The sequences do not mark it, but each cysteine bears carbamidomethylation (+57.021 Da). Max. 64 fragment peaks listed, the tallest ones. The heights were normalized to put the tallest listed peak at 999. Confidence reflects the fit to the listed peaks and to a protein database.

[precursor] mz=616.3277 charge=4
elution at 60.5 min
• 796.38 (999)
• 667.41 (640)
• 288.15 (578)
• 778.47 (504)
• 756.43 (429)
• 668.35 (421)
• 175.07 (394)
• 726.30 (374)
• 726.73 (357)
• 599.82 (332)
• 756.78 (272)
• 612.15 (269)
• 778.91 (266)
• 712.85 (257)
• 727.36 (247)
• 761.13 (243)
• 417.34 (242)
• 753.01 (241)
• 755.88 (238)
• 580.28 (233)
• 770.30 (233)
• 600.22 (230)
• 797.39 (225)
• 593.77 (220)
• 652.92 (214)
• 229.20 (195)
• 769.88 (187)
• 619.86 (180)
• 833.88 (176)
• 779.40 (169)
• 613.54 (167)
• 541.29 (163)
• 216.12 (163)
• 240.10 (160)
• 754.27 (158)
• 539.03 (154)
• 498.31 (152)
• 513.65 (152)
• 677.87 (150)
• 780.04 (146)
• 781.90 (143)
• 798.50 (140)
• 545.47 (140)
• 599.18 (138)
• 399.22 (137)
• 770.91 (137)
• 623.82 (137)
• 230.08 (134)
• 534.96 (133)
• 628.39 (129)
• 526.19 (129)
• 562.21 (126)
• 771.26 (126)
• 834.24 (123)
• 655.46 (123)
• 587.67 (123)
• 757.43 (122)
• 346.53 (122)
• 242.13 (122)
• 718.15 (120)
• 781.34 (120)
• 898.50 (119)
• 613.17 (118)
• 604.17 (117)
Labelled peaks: {"y1 +R": 175.07, "y2 +L": 288.15, "y4 +YE": 580.28, "y5 +S": 667.41, "y6 +E": 796.38, "b4": 498.31, "b8++": 534.96, "b12++": 726.30, "b13++ +S": 769.88, "b14++ +K": 833.88, "b15++ +E": 898.50, "b6-H2O": 781.34, "precursor-H2O++++": 612.15, "y6 isotope": 797.39}
Peptide matches:
1. NNLRDWLRVVANSKESYELR (confidence 0.99)
Modifications: none
Molecular formula: C107H172N34O33
Monoisotopic mass: 2461.2826 Da
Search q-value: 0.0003
Protein match: Large ribosomal subunit protein eL22 (RPL22, P35268)
Protein positions: 94-113
Measured neutral mass: 2461.282 Da

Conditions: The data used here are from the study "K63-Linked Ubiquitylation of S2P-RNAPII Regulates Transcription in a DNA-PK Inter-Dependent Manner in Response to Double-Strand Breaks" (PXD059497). Material from Homo sapiens was analysed. Conditions of this sample: strain: U2OS; material: cell lysate immunoprecipitate; treatment: neocarzinostatin; time: 2 h; antibody: S2P-RNAPII; extract: immunoprecipitation, on-bead digestion. For digestion, trypsin was used. These are HCD spectra acquired on Orbitrap Fusion Lumos. The fragment scans are low resolution (about ±0.5 m/z).